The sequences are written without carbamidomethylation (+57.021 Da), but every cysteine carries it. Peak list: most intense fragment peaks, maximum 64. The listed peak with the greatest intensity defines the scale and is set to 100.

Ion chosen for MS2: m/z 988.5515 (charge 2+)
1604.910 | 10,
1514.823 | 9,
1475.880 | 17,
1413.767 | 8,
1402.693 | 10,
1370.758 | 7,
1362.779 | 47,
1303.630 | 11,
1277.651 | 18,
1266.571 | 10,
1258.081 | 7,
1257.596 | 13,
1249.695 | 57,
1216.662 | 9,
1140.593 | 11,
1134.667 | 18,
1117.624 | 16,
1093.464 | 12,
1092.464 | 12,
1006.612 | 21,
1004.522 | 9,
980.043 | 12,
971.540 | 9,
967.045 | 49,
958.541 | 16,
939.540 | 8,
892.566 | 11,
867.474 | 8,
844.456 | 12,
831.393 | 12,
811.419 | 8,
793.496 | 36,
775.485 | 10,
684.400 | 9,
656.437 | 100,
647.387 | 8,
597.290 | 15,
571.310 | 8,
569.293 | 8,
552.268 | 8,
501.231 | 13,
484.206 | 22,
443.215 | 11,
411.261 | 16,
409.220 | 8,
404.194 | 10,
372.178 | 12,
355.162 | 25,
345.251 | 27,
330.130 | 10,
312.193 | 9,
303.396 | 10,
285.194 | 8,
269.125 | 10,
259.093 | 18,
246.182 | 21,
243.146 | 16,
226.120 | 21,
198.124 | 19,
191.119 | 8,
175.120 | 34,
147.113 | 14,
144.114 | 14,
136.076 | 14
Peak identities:
m/z 147.113: y1
m/z 246.182: y2
m/z 345.251: y3
m/z 656.437: y6
m/z 793.496: y7
m/z 892.566: y8
m/z 1006.612: y9
m/z 1134.667: y10
m/z 1249.695: y11
m/z 1362.779: y12
m/z 1604.910: y14
m/z 867.474: y15^2
m/z 243.146: b2
m/z 501.231: b4
m/z 775.485: y7-H2O
m/z 226.120: b2-NH3
m/z 355.162: b3-NH3
m/z 484.206: b4-NH3
m/z 597.290: b5-NH3
m/z 1303.630: b11-NH3
m/z 144.114: a1
m/z 980.043: parent-NH3^2
m/z 259.093: internal EE
m/z 312.193: internal PTI
m/z 330.130: internal AEE
m/z 372.178: internal EEL
m/z 411.261: internal PTIV
m/z 443.215: internal AEEL
First choice: K(+43.01)AEELLDQNVHPTIVVK
Reliability: good, 90%
PTMs: carbamylation on K1
Share of listed intensity explained: 58%
Neutral mass: 1975.088 Da
Stretches of unproven order: K1-A2, P12-I14

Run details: In terms of species, the sample is from Methanococcus maripaludis. The study asks which genes and proteins of the methanogenic archaeon Methanococcus maripaludis respond to selenium supply. Five replicate cultures grown with selenite (culture 0) were serially passaged eight times in selenium-free medium (cultures 1 to 8), and the proteome and transcriptome of selenium-adequate and selenium-depleted cells were compared. Selenium sources and putative transporter mutants were further tested with a reporter strain. Sample details: strain: JJ (DSM 2067); genome: CP026606; material: cells; medium: McSe medium. Digestion enzyme: trypsin. Note that the data were acquired on Q Exactive with HCD fragmentation.